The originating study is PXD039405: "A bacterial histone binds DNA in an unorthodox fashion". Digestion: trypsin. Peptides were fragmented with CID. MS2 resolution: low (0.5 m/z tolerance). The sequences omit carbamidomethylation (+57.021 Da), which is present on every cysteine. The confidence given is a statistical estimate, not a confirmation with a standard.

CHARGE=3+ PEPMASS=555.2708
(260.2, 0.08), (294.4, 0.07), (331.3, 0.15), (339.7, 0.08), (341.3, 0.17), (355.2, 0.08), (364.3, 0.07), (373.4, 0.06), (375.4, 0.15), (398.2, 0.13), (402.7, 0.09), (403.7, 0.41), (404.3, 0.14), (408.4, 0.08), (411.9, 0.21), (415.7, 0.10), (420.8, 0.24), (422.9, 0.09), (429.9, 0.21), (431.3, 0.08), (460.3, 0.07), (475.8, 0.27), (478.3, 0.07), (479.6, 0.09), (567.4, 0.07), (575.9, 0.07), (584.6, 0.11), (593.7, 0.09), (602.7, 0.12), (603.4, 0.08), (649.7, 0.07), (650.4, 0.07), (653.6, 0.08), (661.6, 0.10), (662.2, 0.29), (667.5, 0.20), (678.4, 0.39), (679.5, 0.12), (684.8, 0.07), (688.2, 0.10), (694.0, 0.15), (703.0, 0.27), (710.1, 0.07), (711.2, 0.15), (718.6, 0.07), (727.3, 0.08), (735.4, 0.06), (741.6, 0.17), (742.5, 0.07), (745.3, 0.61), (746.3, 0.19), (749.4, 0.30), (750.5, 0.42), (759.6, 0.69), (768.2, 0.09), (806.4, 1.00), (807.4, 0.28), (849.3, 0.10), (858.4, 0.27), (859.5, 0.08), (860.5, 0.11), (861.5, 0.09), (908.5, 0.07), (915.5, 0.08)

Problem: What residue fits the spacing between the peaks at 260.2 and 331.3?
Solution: They sit 71.1 apart, and that matches alanine (A) (residue mass 71.0).

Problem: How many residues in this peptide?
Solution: 17 residues.

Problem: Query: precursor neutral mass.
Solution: Multiplying (m/z − 1.00728) by 3 gives a neutral mass of 1662.791 Da.

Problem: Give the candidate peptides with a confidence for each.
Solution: SHSTTSSGLGAM[+15.9949]AEALK [99%]

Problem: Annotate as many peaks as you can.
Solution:
* 260.2 = y2
* 331.3 = y3
* 678.4 = y6
* 339.7 = y6++
* 749.4 = y7
* 375.4 = y7++
* 806.4 = y8
* 403.7 = y8++
* 575.9 = y12++
* 745.3 = b8
* 373.4 = b8++
* 858.4 = b9
* 429.9 = b9++
* 915.5 = b10
* 602.7 = b13++
* 667.5 = b14++
* 703.0 = b15++
* 759.6 = b16++
* 727.3 = b8-H2O
* 364.3 = b8-H2O++
* 420.8 = b9-H2O++
* 694.0 = b15-H2O++
* 750.5 = b16-H2O++
* 679.5 = y6 13C
* 746.3 = b8 13C
* 807.4 = y8 13C
* 859.5 = b9 13C